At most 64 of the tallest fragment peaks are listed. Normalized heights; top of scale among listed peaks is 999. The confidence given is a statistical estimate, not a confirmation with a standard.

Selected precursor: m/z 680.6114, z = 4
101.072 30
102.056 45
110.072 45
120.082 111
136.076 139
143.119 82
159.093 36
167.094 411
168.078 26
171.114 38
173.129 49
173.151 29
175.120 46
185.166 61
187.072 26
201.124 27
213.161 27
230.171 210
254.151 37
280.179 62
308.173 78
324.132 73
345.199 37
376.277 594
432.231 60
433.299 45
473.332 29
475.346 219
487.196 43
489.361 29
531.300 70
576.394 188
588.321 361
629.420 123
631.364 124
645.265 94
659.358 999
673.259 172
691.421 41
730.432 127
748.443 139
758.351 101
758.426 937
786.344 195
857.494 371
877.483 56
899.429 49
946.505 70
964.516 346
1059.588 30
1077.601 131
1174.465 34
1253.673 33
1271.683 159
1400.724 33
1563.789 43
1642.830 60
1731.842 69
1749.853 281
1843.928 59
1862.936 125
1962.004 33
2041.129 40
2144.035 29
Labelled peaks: 376.277 y1; 475.346 y2; 576.394 y3; 691.421 y4; 748.443 y5; 877.483 y6; 964.516 y7; 1077.601 y8; 1271.683 y9; 1400.724 y10; 1563.789 y11; 1749.853 y13; 1862.936 y14; 1962.004 y15; 345.199 b1; 432.231 b2; 531.300 b3; 588.321 b4; 659.358 b5; 758.426 b6; 857.494 b7; 1642.830 b13; 2144.035 b18; 730.432 y5-H2O; 946.505 y7-H2O; 1059.588 y8-H2O; 1253.673 y9-H2O; 1731.842 y13-H2O; 631.364 a5; 143.119 int. AV-CO; 171.114 int. AV; 173.129 int. IS-CO; 185.166 int. VL-CO; 187.072 int. GE; 201.124 int. IS; 213.161 int. VL; 280.179 int. H(cam)I-CO; 308.173 int. H(cam)I; 324.132 int. EH(cam); 487.196 int. YEH(cam); 102.056 Imm-E; 110.072 Imm-H; 136.076 Imm-Y; 230.171 cleaved tag
Likeliest peptide: (tmt)-DSVGAVVLGEYEH(cam)ISEGDTVK(tmt)
Estimated confidence: 90%
Also possible: n/a
PTMs: a TMT 6/10/11-plex tag on the N-terminus, carbamidomethylation on H13 and a TMT 6/10/11-plex tag on K21
Calculated mass: 2718.4118 Da
Precursor mass error: +1.7 ppm
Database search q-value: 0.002
Source protein: ATP synthase subunit alpha (atpA, Q0K5M5)
Residues: 69-89
Taxon: Cupriavidus necator
Observed mass: 2718.416 Da
Residues the ladder does not order: G9-E10

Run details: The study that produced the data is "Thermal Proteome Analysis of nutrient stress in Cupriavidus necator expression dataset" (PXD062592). Sampled organism(s): Cupriavidus necator H16. Conditions of this sample: strain: H16; material: cells. The enzyme used for digestion was trypsin. Analysis was carried out on Q Exactive. Charge deconvolution was applied to those fragments whose charge was readable.